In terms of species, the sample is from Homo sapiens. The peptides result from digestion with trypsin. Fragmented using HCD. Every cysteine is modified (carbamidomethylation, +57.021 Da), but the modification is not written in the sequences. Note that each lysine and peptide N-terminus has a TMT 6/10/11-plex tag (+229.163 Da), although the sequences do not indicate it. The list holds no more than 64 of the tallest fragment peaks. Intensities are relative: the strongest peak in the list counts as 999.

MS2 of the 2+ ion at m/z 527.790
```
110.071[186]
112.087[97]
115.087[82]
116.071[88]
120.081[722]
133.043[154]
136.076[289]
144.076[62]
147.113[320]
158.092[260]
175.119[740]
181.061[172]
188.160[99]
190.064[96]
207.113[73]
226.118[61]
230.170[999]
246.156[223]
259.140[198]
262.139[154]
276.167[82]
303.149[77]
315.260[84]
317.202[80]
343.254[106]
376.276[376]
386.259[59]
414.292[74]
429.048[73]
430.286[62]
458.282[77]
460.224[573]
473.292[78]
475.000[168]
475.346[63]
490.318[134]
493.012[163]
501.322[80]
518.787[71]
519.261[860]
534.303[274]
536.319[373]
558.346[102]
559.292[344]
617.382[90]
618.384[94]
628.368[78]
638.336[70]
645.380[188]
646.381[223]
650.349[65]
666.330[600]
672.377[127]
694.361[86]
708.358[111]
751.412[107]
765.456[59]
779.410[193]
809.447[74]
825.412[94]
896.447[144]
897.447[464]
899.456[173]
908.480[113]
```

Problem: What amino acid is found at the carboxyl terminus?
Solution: R (arginine).

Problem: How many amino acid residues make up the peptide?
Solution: 7 residues.

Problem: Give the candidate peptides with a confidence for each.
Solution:
- SSDFITR - 99%

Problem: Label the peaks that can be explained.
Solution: 112.087 = immonium R-NH3, 120.081 = immonium F, 158.092 = y1-NH3, 175.119 = y1, 230.170 = cleaved tag, 259.140 = y2-NH3, 276.167 = y2, 317.202 = b1, 518.787 = prec-H2O++, 519.261 = b3, 536.319 = y4, 638.336 = a4, 666.330 = b4, 779.410 = b5